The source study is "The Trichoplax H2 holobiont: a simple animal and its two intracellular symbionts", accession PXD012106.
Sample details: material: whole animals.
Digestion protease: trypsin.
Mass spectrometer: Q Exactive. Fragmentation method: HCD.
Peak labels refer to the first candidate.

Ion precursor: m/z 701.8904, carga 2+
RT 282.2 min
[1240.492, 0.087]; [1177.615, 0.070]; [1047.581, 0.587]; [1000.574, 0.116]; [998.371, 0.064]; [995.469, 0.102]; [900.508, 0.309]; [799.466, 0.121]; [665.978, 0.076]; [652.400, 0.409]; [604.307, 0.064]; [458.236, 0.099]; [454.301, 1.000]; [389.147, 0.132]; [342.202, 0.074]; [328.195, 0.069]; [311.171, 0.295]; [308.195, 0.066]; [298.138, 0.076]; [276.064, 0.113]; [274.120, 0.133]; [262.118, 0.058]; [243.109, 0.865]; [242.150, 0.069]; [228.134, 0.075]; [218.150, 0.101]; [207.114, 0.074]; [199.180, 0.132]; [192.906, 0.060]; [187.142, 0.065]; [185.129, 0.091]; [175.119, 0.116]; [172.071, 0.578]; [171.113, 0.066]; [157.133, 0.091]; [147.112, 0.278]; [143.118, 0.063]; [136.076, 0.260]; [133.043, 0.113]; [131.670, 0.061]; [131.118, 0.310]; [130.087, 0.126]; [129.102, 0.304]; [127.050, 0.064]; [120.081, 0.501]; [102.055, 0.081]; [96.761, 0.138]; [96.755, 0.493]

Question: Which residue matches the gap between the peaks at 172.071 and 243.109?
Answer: Peak-to-peak difference 71.038; matches alanine (A), residue mass 71.037.

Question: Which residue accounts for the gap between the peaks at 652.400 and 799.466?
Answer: Peak-to-peak difference 147.066; matches phenylalanine (F), residue mass 147.068.

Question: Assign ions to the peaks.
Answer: 147.112: y1 +K; 454.301: y4 +PPI; 652.400: y6 +PT; 799.466: y7 +F; 900.508: y8 +T; 1047.581: y9 +F; 172.071: b2 +GN; 243.109: b3 +A; 604.307: b6 +LFT; 129.102: y1-H2O; 130.087: y1-NH3; 157.133: int. AL-CO; 185.129: int. AL; 308.195: int. PPI; 120.081: immonium F

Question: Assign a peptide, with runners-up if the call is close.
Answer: GNALFTFPTPPIK, 99%

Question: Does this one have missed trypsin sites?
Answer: Count: 0.